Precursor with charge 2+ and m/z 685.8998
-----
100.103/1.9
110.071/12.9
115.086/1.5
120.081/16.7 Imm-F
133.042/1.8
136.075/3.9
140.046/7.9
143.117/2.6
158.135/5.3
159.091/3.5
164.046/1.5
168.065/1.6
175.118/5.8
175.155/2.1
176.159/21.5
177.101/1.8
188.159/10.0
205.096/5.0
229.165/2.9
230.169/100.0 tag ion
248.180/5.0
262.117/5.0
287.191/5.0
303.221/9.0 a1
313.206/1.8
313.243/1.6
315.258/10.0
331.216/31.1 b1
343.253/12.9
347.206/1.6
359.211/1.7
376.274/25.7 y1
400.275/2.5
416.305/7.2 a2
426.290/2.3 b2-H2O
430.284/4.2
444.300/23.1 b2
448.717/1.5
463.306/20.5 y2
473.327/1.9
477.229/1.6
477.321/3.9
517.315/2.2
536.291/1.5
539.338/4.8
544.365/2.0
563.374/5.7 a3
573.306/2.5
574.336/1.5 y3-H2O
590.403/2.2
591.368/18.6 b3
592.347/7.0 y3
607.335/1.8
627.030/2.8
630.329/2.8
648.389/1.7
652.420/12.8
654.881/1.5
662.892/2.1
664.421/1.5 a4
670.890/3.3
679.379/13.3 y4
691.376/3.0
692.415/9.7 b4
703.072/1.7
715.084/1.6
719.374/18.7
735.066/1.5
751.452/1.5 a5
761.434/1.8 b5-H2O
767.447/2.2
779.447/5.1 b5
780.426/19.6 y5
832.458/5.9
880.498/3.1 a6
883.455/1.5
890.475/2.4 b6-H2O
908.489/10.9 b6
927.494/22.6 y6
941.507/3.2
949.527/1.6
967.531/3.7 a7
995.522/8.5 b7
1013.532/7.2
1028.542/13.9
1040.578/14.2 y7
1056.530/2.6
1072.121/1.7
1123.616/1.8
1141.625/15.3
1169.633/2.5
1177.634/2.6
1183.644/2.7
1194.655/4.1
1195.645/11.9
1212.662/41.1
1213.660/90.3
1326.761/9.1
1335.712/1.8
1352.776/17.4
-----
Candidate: [TMT6plex]-TLFTSESK[TMT6plex]
Certainty: secure, 99%
PTMs: a TMT 6/10/11-plex tag on the N-terminus and a TMT 6/10/11-plex tag on K8
Elemental formula: C56[13C]8H105N11[15N]2O19
Precursor mass error: -0.6 ppm
Matched intensity: 45%
Backbone bonds with an ion: 7 of 7
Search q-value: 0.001
Protein match: Sidoreflexin (NEMVEDRAFT_v1g98958, A7RZJ3)
Residues: 45-52

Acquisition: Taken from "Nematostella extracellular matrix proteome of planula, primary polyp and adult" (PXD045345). Sample: Nematostella vectensis. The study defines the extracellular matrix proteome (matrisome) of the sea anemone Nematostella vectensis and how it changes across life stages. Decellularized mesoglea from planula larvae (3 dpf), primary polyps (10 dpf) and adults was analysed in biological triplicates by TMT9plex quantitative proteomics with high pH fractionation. Sample details: material: decellularized mesoglea (extracellular matrix). Digestion protease: trypsin. Data were collected on Q Exactive.